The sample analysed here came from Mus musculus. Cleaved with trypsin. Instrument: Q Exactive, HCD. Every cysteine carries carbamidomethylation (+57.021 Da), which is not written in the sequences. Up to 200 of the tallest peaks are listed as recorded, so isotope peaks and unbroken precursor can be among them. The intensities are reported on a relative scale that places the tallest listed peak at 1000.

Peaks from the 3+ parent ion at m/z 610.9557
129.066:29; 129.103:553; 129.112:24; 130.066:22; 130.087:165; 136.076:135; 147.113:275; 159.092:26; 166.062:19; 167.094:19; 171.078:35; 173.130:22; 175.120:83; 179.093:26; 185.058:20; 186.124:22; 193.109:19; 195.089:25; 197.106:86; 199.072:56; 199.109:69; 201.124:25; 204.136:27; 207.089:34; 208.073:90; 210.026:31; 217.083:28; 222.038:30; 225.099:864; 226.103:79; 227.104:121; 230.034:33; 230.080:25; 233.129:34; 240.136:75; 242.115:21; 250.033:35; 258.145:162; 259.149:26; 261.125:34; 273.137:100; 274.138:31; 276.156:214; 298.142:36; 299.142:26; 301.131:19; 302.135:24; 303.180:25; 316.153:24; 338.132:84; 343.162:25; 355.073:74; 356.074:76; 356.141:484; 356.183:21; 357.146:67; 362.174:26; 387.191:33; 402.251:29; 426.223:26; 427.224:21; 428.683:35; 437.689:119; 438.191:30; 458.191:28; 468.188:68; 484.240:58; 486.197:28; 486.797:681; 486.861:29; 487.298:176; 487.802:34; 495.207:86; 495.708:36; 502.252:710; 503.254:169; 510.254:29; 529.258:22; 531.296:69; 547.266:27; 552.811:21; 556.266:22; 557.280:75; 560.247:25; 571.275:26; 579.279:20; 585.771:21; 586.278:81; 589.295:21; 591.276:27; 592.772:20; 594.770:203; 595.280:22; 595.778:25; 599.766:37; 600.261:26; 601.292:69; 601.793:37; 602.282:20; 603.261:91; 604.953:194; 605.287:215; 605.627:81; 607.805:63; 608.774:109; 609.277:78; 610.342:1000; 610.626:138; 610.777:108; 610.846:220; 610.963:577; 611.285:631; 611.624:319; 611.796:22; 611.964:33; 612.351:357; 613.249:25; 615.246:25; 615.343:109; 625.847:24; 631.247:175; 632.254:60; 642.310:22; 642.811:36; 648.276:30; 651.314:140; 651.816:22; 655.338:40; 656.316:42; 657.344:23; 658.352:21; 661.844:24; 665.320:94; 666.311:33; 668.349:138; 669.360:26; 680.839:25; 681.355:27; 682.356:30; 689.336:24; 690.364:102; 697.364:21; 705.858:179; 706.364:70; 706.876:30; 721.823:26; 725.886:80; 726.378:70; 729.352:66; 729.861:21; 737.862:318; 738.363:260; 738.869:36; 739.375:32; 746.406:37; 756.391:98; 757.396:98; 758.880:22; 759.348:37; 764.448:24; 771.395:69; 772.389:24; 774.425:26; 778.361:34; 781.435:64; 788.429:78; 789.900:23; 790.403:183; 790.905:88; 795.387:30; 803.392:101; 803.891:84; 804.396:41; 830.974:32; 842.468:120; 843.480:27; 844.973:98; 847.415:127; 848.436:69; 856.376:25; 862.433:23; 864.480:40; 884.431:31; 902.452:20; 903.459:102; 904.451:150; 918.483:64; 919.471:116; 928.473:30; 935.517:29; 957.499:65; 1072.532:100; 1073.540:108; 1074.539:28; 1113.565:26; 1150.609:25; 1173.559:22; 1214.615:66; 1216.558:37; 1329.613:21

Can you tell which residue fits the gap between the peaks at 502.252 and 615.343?
The spacing of 113.091 matches leucine or isoleucine (L/I), whose residue mass is 113.084.

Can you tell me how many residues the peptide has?
Peptide length = 16 residues.

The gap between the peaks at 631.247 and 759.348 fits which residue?
Peak-to-peak difference 128.101; matches lysine (K), residue mass 128.095.

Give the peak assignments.
147.11: y(1)
276.16: y(2)
502.25: y(4)
615.34: y(5)
842.47: y(8)
957.50: y(9)
1072.53: y(10)
682.36: y(12) 2+
847.42: y(15) 2+
225.10: b(2)
468.19: b(4)
631.25: b(5)
759.35: b(6)
437.69: b(7) 2+
495.21: b(8) 2+
608.77: b(11) 2+
1329.61: b(12)
665.32: b(12) 2+
778.36: b(14) 2+
129.10: y(1)-H2O
130.09: y(1)-NH3
258.15: y(2)-H2O
387.19: y(3)-H2O
484.24: y(4)-H2O
795.39: y(14)-NH3 2+
207.09: b(2)-H2O
613.25: b(5)-H2O
856.38: b(7)-H2O
428.68: b(7)-H2O 2+
486.20: b(8)-H2O 2+
599.77: b(11)-H2O 2+
656.32: b(12)-H2O 2+
197.11: a(2)
603.26: a(5)
604.95: prec-H2O 3+
610.96: prec 3+
230.08: internal N(deam)GG
343.16: internal N(deam)GGL
136.08: Y immonium
226.10: b(2) isotope
259.15: y(2)-H2O isotope
438.19: b(7) 2+ isotope
495.71: b(8) 2+ isotope
503.25: y(4) isotope
605.29: prec-H2O 3+ isotope
605.63: prec-H2O 3+ 2nd isotope
609.28: b(11) 2+ isotope
632.25: b(5) isotope
1073.54: y(10) isotope
1074.54: y(10) 2nd isotope

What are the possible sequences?
HSENYKDN(deam)GGLIPEEK [confident, 99%]

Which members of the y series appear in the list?
y1, y2, y4, y5, y8, y9, y10, y12 and y15.

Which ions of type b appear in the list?
b2, b4, b5, b6, b7, b8, b11, b12 and b14.

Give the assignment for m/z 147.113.
The peak at m/z 147.113 is assigned to y(1), which represents the last residue (K), charge 1+.